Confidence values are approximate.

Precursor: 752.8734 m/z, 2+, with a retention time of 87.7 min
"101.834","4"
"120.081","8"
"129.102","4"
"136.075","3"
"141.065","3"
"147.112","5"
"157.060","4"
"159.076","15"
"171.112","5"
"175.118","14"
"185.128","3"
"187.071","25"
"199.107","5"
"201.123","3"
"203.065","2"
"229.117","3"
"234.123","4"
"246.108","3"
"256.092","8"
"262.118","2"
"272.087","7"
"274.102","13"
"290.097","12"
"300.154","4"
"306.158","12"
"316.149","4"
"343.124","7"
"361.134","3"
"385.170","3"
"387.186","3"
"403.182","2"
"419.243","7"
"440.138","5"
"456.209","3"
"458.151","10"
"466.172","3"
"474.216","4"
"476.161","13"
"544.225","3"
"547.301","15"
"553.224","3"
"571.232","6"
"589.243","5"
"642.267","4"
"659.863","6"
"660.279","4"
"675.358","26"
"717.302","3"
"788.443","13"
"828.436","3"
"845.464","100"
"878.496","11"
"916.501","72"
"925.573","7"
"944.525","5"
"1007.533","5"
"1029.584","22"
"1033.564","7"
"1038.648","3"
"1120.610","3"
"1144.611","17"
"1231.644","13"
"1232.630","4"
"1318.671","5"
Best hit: DASSDLAGLQQLMR, confident
Elemental formula: C61H105N19O23S; Theoretical neutral mass: 1503.7351 Da; Share of listed intensity explained: 81%; Cleavages seen: 12 of 13; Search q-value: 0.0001; Order not shown by the fragments: D1-A2
Identified fragments: 175.118: y1 | 306.158: y2 | 419.243: y3 | 547.301: y4 | 675.358: y5 | 788.443: y6 | 845.464: y7 | 916.501: y8 | 1029.584: y9 | 1144.611: y10 | 1231.644: y11 | 1318.671: y12 | 187.071: b2 | 274.102: b3 | 361.134: b4 | 476.161: b5 | 589.243: b6 | 660.279: b7 | 717.302: b8 | 828.436: y7-NH3 | 256.092: b3-H2O | 343.124: b4-H2O | 458.151: b5-H2O | 571.232: b6-H2O | 642.267: b7-H2O | 159.076: a2 | 246.108: a3 | 171.112: int(GL) | 185.128: int(LA) | 201.123: int(DL-CO) | 203.065: int(SD) | 229.117: int(DL) | 272.087: int(SSD-H2O) | 290.097: int(SSD) | 300.154: int(DLA) | 316.149: int(SDL) | 387.186: int(SDLA) | 403.182: int(SSDL)

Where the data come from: The specimen is from Marchantia polymorpha. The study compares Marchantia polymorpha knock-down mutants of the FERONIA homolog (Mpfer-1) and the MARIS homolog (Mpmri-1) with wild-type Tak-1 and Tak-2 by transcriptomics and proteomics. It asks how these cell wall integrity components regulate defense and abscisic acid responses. The proteins had been digested by trypsin. Setup: Q Exactive Plus, HCD.